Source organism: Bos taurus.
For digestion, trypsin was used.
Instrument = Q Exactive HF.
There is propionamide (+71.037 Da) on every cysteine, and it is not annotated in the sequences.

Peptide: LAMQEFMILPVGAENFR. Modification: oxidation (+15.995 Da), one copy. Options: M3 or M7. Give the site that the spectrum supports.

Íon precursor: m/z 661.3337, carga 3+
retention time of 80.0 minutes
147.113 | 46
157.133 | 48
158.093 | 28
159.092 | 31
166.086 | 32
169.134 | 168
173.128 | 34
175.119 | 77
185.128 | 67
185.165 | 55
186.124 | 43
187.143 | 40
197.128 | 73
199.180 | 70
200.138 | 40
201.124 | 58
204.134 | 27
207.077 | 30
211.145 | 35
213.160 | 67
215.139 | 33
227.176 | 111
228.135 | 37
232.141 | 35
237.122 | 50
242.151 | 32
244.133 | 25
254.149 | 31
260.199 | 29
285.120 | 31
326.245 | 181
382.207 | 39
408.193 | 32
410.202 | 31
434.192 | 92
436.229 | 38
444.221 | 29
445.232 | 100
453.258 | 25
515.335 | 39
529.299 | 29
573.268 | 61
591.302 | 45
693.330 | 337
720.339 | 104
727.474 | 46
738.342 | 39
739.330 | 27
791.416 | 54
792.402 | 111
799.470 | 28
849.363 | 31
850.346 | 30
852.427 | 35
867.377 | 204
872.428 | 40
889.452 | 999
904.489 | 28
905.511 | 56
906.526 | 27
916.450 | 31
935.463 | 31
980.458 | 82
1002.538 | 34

Supporting ion data: b4 at 444.221, b5 at 573.268 and b6 at 720.339. Fit: M7, not M3. The modified residue is M7: LAMQEFM(+15.99)ILPVGAENFR.

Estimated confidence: 99%
Peaks accounted for:
157.13 a2
158.09 y1-NH3
169.13 PV-CO internal
175.12 y1
185.13 b2
197.13 PV internal
199.18 IL-CO internal
211.15 LP internal
227.18 IL internal
228.14 VGA internal
254.15 PVG internal
408.19 FM(+15.99)I internal
436.23 y3
444.22 b4
445.23 y8^2
573.27 b5
693.33 y6
720.34 b6
792.40 y7
849.36 b7-H2O
850.35 b7-NH3
867.38 b7
872.43 y8-NH3
889.45 y8
980.46 b8
1002.54 y9